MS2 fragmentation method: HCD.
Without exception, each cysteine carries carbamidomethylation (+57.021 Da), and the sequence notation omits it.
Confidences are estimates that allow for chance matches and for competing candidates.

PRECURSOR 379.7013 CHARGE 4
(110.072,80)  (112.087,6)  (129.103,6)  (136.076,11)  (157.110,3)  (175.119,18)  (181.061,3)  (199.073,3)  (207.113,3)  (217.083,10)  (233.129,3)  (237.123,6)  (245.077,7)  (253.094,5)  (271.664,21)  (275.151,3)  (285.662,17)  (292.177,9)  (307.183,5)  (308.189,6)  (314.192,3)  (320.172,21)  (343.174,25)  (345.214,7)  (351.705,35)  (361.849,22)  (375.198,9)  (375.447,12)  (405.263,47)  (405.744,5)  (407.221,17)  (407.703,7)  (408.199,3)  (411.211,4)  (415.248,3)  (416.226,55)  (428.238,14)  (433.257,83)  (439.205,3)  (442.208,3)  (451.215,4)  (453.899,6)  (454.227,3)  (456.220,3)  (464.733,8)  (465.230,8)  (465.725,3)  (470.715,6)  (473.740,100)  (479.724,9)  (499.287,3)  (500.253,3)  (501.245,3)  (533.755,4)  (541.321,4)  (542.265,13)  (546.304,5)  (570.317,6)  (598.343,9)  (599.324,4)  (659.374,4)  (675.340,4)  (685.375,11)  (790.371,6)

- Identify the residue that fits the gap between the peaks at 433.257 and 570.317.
  Between the peaks lies a gap of 137.060, matching histidine (H), for which the residue mass is 137.059.

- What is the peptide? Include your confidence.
  RYLHDESGLNRR (99%)

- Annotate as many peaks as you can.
  110.07 Imm-H
112.09 Imm-R-NH3
136.08 Imm-Y
157.11 y1-H2O
175.12 y1
199.07 internal ES-H2O
217.08 internal ES
245.08 internal DE
253.09 internal HD
285.66 b4 2+
292.18 a2
308.19 y5 2+
314.19 y2-NH3
320.17 b2
343.17 b5 2+
351.71 y6 2+
361.85 y9 3+
375.20 prec-H2O 4+
375.45 prec-NH3 4+
405.26 a3
407.22 y7-H2O 2+
415.25 b3-H2O
416.23 y7 2+
428.24 y3-NH3
433.26 b3
442.21 b7-H2O 2+
451.22 b7 2+
453.90 y11 3+
464.73 y8-H2O 2+
465.23 y8-NH3 2+
470.72 b8-H2O 2+
473.74 y8 2+
479.72 b8 2+
533.76 y9-NH3 2+
541.32 y4-NH3
542.27 y9 2+
570.32 b4
598.34 y5-NH3
685.38 y6-NH3

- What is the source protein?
  Septin-2 (SEPTIN2, Q15019), residues 128 to 139.

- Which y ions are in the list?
  y1, y5, y6, y7, y8, y9 and y11.